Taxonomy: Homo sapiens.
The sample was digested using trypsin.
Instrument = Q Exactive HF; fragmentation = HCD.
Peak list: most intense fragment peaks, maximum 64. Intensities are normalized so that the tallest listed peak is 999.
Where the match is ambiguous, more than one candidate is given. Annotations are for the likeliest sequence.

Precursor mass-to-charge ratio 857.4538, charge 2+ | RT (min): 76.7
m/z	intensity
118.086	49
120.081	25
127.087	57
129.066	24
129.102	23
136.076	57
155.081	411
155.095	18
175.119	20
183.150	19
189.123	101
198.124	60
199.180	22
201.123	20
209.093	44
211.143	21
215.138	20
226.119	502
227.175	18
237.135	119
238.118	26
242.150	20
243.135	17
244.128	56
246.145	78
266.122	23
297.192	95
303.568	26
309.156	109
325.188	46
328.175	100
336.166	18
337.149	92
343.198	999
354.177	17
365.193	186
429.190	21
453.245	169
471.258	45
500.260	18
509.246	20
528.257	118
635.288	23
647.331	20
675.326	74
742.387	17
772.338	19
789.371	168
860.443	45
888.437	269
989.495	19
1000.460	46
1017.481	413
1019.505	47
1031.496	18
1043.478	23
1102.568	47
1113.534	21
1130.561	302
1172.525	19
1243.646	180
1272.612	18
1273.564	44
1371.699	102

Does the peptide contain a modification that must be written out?
Modifications to report: none.

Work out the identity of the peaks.
- y1 +V, 118.086
- y2 +A, 189.123
- y3 +G, 246.145
- y4 +P, 343.198
- y5 +Q, 471.258
- b2 +VH, 237.135
- b3 +Q, 365.193
- b4 +Y, 528.257
- b5 +F, 675.326
- b6 +N, 789.371
- b7 +V, 888.437
- b8 +E, 1017.481
- b8++, 509.246
- b9 +L, 1130.561
- b10 +I, 1243.646
- b11 +Q, 1371.699
- y4-H2O, 325.188
- b6-NH3, 772.338
- b8-NH3, 1000.460
- b9-NH3, 1113.534
- a4, 500.260
- a5, 647.331
- a7, 860.443
- a9, 1102.568
- internal-PG-CO, 127.087
- internal-GA, 129.066
- internal-PG, 155.081
- internal-QP-CO, 198.124
- internal-LI-CO, 199.180
- internal-EL-CO, 215.138
- internal-QP, 226.119
- internal-LI, 227.175
- internal-IQ, 242.150
- internal-EL, 243.135
- internal-QPGA, 354.177
- internal-HQY, 429.190
- imm. F, 120.081
- imm. Y, 136.076

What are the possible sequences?
VHQYFNVELIQPGAV
Certainty: 99%

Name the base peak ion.
m/z 343.198 corresponds to y4, i.e. the last 4 residues (PGAV), charge 1+.

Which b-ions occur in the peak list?
b2, b3, b4, b5, b6, b7, b8, b9, b10 and b11.

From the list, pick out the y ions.
y1, y2, y3, y4 and y5.

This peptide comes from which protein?
Complement C3 (C3, P01024), residues 1463 to 1477.